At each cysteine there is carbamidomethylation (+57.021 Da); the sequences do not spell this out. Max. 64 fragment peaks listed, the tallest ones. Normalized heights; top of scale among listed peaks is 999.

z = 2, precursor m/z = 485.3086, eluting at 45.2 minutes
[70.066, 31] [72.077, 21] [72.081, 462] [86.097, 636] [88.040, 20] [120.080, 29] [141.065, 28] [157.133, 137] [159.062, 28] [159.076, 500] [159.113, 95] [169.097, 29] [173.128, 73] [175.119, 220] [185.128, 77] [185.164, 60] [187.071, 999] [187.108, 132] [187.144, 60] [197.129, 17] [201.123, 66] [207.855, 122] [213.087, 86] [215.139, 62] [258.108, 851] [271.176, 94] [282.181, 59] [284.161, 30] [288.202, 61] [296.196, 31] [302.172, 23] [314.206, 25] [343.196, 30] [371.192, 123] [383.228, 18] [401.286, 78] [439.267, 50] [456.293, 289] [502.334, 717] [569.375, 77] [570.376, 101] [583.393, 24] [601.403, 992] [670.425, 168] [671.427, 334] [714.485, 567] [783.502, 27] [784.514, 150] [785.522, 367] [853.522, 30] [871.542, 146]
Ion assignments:
P immonium 70.066
V immonium 72.081
L/I immonium 86.097
a2 159.113
b2-H2O 169.097
y1 175.119
b2 187.108
y2-NH3 271.176
b3-H2O 282.181
internal SLT-H2O 284.161
y2 288.202
internal SLT 302.172
b4-H2O 383.228
y4-NH3 439.267
y4 456.293
y5 569.375
y6 670.425
y7 783.502
y8-NH3 853.522
Leading candidate: VSLTLPALR, probability 0.99
Mods: none
Explained intensity: 27%
Taxon: Amycolatopsis mediterranei
Neutral mass: 968.603 Da
Looks chimeric with: DAALVTILR [z=2] - b2 187.071, b3 258.108, b4 371.192, y3 401.286, y4 502.334, y5 601.403, y6 714.485, y7 785.522

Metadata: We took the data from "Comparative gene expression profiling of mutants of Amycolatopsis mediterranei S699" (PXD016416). Organism of origin: Amycolatopsis mediterranei S699. Sample details: material: cells. Cleavage enzyme: trypsin. Data acquired on Q Exactive.